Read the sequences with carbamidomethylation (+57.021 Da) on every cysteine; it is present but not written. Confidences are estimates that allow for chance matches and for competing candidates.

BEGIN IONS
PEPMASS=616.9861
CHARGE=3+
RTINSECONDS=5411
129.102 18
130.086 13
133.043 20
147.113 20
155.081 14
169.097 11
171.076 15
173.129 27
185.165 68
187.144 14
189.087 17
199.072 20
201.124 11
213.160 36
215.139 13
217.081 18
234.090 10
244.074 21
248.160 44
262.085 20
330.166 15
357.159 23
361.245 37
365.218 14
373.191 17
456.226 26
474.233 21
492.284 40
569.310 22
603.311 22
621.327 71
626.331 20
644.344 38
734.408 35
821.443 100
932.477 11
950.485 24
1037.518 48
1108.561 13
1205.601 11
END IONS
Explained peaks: 129.102: y1-H2O; 130.086: y1-NH3; 133.043: immonium C(cam); 147.113: y1; 155.081: int. GP; 169.097: int. PA; 173.129: int. SI-CO; 185.165: a2; 187.144: int. TI-CO; 189.087: int. SE-CO; 199.072: int. SE-H2O; 201.124: int. SI; 213.160: b2; 215.139: int. TI; 217.081: int. SE; 234.090: int. CT-CO; 244.074: int. CT-H2O; 248.160: y2; 262.085: int. CT; 330.166: int. ESI; 361.245: y3; 373.191: b3; 456.226: b4-H2O; 474.233: b4; 492.284: y4; 569.310: b5-H2O; 603.311: y11++; 621.327: y5; 626.331: b6-H2O; 644.344: b6; 734.408: y6; 821.443: y7; 932.477: y8-H2O; 950.485: y8; 1037.518: y9; 1108.561: y10; 1205.601: y11
Interpretation: IVCTIGPASESIEMLTK (prob. 99%)
Mass error: -0.4 ppm | Explained intensity: 95% | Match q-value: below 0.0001 | Organism: Bacillus subtilis | Order not fixed by the main ion series: I1-V2, I5-G6

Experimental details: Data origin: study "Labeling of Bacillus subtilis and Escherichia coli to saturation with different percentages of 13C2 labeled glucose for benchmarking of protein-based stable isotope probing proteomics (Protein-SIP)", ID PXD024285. Organisms in this study: Escherichia coli and Bacillus subtilis subsp. subtilis 6051-HGW. Sample conditions: strain: ATCC 6051; material: cells; medium: Bacillus minimal medium with glucose; treatment: glucose-2-13C labeling; dose: 0% 13C2 glucose (natural abundance). The peptides result from digestion with trypsin. Which instrument and fragmentation? Q Exactive Plus and HCD.